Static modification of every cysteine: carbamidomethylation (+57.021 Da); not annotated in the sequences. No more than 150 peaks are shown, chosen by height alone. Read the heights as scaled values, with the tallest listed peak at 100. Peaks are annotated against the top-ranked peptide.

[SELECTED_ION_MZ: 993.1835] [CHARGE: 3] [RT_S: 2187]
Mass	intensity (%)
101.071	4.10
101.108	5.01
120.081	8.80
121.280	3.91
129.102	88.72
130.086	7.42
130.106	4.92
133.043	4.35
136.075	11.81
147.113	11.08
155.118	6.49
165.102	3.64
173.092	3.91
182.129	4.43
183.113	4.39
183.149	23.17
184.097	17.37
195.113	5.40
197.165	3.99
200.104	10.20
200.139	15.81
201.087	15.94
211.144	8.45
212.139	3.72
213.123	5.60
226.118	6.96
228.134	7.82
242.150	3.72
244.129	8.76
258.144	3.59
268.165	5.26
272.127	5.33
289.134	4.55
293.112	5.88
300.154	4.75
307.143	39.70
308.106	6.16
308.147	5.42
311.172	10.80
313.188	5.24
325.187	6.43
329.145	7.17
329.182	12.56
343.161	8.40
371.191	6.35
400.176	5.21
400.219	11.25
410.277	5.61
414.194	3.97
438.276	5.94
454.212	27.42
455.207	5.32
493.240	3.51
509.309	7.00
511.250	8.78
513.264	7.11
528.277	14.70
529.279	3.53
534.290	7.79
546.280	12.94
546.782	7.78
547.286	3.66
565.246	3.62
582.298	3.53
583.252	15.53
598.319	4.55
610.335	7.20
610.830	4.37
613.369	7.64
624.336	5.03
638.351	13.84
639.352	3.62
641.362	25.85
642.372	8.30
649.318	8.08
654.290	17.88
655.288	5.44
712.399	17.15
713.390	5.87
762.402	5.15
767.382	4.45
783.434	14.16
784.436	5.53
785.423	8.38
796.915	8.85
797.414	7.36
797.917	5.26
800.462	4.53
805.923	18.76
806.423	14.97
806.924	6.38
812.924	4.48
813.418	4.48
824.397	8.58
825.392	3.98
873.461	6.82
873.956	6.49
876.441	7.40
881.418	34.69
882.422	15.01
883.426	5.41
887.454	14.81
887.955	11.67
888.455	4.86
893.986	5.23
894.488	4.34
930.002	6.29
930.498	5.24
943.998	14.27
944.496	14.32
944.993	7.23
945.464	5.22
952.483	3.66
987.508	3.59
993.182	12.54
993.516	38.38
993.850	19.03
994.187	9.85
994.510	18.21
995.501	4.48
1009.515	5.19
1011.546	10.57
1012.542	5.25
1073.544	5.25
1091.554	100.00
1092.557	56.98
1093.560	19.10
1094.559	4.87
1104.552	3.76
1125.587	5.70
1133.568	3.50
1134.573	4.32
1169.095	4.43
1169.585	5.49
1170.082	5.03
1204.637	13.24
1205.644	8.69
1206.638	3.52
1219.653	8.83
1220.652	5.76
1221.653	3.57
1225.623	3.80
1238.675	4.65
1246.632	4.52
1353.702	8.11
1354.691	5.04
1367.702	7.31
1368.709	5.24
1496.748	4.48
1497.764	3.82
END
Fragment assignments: 147.113 (y1 +K); 307.143 (y2 +C); 454.212 (y3 +F); 583.252 (y4 +E); 654.290 (y5 +A); 767.382 (y6 +L); 824.397 (y7 +G); 881.418 (y8 +G); 1091.554 (y10 +PI); 546.280 (y10++); 1204.637 (y11 +L); 1367.702 (y12 +Y); 1496.748 (y13 +E); 812.924 (y14++ +K); 1133.568 (y19++); 1169.095 (y20++ +A); 200.139 (b2 +KA); 329.182 (b3 +E); 400.219 (b4 +A); 528.277 (b5 +Q); 641.362 (b6 +I); 712.399 (b7 +A); 783.434 (b8 +A); 1011.546 (b9 +K(+100.02)); 1125.587 (b10 +N); 1238.675 (b11 +L); 1353.702 (b12 +D); 805.923 (b14++ +KE); 887.454 (b15++ +Y); 943.998 (b16++ +L); 129.102 (y1-H2O); 130.086 (y1-NH3); 289.134 (y2-H2O); 565.246 (y4-H2O); 1073.544 (y10-H2O); 182.129 (b2-H2O); 183.113 (b2-NH3); 311.172 (b3-H2O); 511.250 (b5-NH3); 624.336 (b6-NH3); 796.915 (b14-H2O++); 101.108 (a1); 613.369 (a6); 987.508 (precursor-NH3+++); 993.182 (precursor+++); 173.092 (internal AE-CO); 183.149 (internal LP-CO); 200.104 (internal AQ); 201.087 (internal AE); 211.144 (internal LP); 228.134 (internal NL); 242.150 (internal QI); 244.129 (internal DK); 258.144 (internal KE); 268.165 (internal PIG); 272.127 (internal AEA); 293.112 (internal EY); 300.154 (internal AK(+100.02)); 308.106 (internal FC); 313.188 (internal AQI); 325.187 (internal PIGG); 329.145 (internal EAQ); 343.161 (internal K(+100.02)N); 371.191 (internal AAK(+100.02)); 509.309 (internal PIGGLA); 534.290 (internal KEYL); 101.071 (imm(Q)); 120.081 (imm(F)); 133.043 (imm(C(cam))); 136.075 (imm(Y)); 130.106 (y1-H2O isotope); 308.147 (y2 isotope); 529.279 (b5 isotope); 546.782 (y10++ isotope); 547.286 (y10++ 2nd isotope); 642.372 (b6 isotope); 655.288 (y5 isotope); 784.436 (b8 isotope); 797.414 (b14-H2O++ isotope); 797.917 (b14-H2O++ 2nd isotope); 806.423 (b14++ isotope); 806.924 (b14++ 2nd isotope); 882.422 (y8 isotope); 883.426 (y8 2nd isotope); 887.955 (b15++ isotope); 888.455 (b15++ 2nd isotope); 944.496 (b16++ isotope); 944.993 (b16++ 2nd isotope); 993.516 (precursor+++ isotope); 993.850 (precursor+++ 2nd isotope); 994.187 (precursor+++ 3rd isotope); 1012.542 (b9 isotope); 1092.557 (y10 isotope); 1093.560 (y10 2nd isotope); 1094.559 (y10 3rd isotope); 1205.644 (y11 isotope); 1206.638 (y11 2nd isotope); 1368.709 (y12 isotope); 1497.764 (y13 isotope)
Putative peptide: KAEAQIAAK(+100.02)NLDKEYLPIGGLAEFCK
Posterior probability: 99%
PTMs: succinylation on K9; Formula: C133H213N33O42S; Calculated mass: 2976.5267 Da; Bonds covered: 23 of 25; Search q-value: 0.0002; From protein: Aspartate aminotransferase, mitochondrial (Got2, P05202); Order not shown by the fragments: K1-A2, P17-I18

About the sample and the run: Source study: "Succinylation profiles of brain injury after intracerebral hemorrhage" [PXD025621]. Sample source (organism): Mus musculus. Brain tissue lysed in urea buffer with nicotinamide and trichostatin A, trypsin-digested, succinyllysine peptides enriched with antibody beads, C18 ZipTip desalting; EASY-nLC 1200 reverse-phase gradient, Q Exactive HF(-X) data-dependent HCD, label-free quantification. Sample conditions: strain: C57BL/6; material: brain tissue; treatment: sham (saline injection); time: 3 days after surgery; extract: succinyllysine-enriched peptides. Proteolytic enzyme: trypsin. The instrument in this experiment was Q Exactive HF; ions were fragmented by HCD.